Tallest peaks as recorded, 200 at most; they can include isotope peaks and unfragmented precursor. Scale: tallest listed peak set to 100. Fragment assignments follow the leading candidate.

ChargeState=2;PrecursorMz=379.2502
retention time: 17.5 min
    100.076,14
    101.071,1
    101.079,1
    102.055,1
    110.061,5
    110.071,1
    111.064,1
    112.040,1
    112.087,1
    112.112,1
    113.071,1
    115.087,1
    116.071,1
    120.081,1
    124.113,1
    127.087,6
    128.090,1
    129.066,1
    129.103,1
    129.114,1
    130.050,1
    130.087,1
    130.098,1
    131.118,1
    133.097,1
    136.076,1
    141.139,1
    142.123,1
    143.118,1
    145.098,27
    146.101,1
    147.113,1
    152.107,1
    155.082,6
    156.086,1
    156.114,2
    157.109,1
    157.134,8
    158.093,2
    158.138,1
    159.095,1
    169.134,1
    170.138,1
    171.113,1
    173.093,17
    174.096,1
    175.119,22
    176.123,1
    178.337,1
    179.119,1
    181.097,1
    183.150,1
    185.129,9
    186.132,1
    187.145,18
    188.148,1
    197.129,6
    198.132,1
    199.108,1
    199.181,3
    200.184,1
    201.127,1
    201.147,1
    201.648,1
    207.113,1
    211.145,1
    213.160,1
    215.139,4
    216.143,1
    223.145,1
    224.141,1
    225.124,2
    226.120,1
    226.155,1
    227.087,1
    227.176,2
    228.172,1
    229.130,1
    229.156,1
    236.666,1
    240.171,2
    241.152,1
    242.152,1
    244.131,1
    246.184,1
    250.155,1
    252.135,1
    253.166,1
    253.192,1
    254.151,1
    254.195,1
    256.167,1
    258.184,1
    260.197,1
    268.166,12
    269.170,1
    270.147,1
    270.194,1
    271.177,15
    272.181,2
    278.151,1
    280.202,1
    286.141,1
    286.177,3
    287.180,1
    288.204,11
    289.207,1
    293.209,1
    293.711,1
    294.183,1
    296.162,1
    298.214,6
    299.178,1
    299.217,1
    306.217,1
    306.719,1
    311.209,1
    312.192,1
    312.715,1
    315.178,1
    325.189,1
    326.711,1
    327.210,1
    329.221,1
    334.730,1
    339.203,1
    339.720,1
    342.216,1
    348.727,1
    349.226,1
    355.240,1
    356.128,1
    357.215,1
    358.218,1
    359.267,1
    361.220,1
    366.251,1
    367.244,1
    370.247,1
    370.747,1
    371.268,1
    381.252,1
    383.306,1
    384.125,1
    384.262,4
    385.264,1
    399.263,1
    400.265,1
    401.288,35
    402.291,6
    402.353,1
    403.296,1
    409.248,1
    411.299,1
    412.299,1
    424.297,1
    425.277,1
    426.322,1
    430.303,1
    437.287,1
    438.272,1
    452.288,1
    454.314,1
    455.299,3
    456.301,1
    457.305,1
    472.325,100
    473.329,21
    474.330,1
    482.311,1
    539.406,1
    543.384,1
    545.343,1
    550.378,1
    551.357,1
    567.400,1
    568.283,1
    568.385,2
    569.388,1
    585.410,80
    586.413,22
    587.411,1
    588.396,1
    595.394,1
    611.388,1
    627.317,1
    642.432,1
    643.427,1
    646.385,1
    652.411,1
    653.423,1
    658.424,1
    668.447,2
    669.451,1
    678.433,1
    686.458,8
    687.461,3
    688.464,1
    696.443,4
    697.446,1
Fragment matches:
* 112.087 = imm. R-NH3
* 129.114 = imm. R
* 145.098 = a2+
* 146.101 = a2+ iso1
* 155.082 = b2-H2O+
* 156.086 = b2-H2O+ iso1
* 157.109 = y1-H2O+
* 157.134 = int. LA-CO
* 158.093 = y1-NH3+
* 158.138 = int. LA-CO iso1
* 159.095 = y1-NH3+ iso1
* 173.093 = b2+
* 174.096 = b2+ iso1
* 175.119 = y1+
* 176.123 = y1+ iso1
* 185.129 = int. LA
* 186.132 = int. LA iso1
* 187.145 = int. TL-CO
* 188.148 = int. TL-CO iso1
* 197.129 = int. TL-H2O
* 198.132 = int. TL-H2O iso1
* 199.181 = int. II-CO
* 200.184 = int. II-CO iso1
* 215.139 = int. TL
* 216.143 = int. TL iso1
* 227.176 = int. II
* 236.666 = y4++
* 258.184 = a3+
* 268.166 = b3-H2O+
* 269.170 = b3-H2O+ iso1
* 270.194 = y2-H2O+
* 271.177 = y2-NH3+
* 272.181 = y2-NH3+ iso1
* 286.177 = b3+
* 287.180 = b3+ iso1
* 288.204 = y2+
* 289.207 = y2+ iso1
* 293.209 = y5++
* 293.711 = y5++ iso1
* 298.214 = int. LAI
* 299.217 = int. LAI iso1
* 329.221 = a4+
* 334.730 = y6-H2O++
* 339.203 = b4-H2O+
* 357.215 = b4+
* 358.218 = b4+ iso1
* 370.247 = parent-H2O++
* 370.747 = parent-H2O++ iso1
* 384.262 = y3-NH3+
* 385.264 = y3-NH3+ iso1
* 399.263 = int. TLAI
* 400.265 = int. TLAI iso1
* 401.288 = y3+
* 402.291 = y3+ iso1
* 403.296 = y3+ iso2
* 411.299 = int. LAII
* 412.299 = int. LAII iso1
* 452.288 = b5-H2O+
* 454.314 = y4-H2O+
* 455.299 = y4-NH3+
* 456.301 = y4-NH3+ iso1
* 457.305 = y4-NH3+ iso2
* 472.325 = y4+
* 473.329 = y4+ iso1
* 474.330 = y4+ iso2
* 568.385 = y5-NH3+
* 569.388 = y5-NH3+ iso1
* 585.410 = y5+
* 586.413 = y5+ iso1
* 587.411 = y5+ iso2
* 668.447 = y6-H2O+
* 669.451 = y6-H2O+ iso1
* 686.458 = y6+
* 687.461 = y6+ iso1
* 688.464 = y6+ iso2
Suggested sequence: ATLAIIR (confident)
Mods: none; Precursor error: +0.1 ppm; Cleavages seen: 6 of 6; Taxon: Vibrio cholerae; Precursor neutral mass: 756.486 Da; Residues the ladder does not order: none

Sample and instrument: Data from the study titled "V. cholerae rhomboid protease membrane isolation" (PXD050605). Organism of origin: Vibrio cholerae O1 biovar El Tor str. N16961. Experimental condition: strain: N16961; material: membrane fraction; fraction: gel band 10. enzyme=trypsin. Spectra from Orbitrap Fusion Lumos.